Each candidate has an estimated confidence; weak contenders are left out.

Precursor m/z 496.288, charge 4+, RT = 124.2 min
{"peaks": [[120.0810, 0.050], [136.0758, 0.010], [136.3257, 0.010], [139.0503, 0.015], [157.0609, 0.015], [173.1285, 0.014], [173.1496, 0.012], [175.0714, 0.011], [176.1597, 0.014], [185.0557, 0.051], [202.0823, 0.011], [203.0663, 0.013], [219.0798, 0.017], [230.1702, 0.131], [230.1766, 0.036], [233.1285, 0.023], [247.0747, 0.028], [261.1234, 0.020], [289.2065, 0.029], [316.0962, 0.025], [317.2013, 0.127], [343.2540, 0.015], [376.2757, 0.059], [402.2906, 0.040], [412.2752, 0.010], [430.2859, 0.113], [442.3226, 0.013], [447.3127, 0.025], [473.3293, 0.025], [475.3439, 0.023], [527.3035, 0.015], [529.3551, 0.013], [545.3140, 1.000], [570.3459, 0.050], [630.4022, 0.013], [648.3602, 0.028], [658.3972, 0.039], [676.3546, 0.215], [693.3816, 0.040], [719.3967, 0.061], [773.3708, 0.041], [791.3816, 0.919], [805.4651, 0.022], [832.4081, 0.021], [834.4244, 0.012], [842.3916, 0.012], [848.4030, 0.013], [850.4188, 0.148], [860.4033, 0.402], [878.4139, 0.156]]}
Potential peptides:
#1 [+229.1629]-LVSEFPYIEAEVK[+229.1629], 0.90
Chemical formula: C88[13C]8H150N16[15N]2O26
Calculated mass: 1981.1178 Da
Backbone bonds with an ion: 7 of 12
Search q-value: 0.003
Organism: Homo sapiens
Order not fixed by the main ion series: P6-E11
Peak annotations: 120.0810: Imm-F, 136.0758: Imm-Y, 230.1702: cleaved tag, 343.2540: b1, 376.2757: y1, 442.3226: b2, 475.3439: y2, 529.3551: b3, 630.4022: a4, 658.3972: b4, 805.4651: b5

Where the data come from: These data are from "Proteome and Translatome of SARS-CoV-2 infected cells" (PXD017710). Origin (species): Homo sapiens. Sample details: run type: fraction series; material: cells; fraction: 4. Proteolytic enzyme: trypsin. MS2 spectra: HCD, acquired on Q Exactive HF.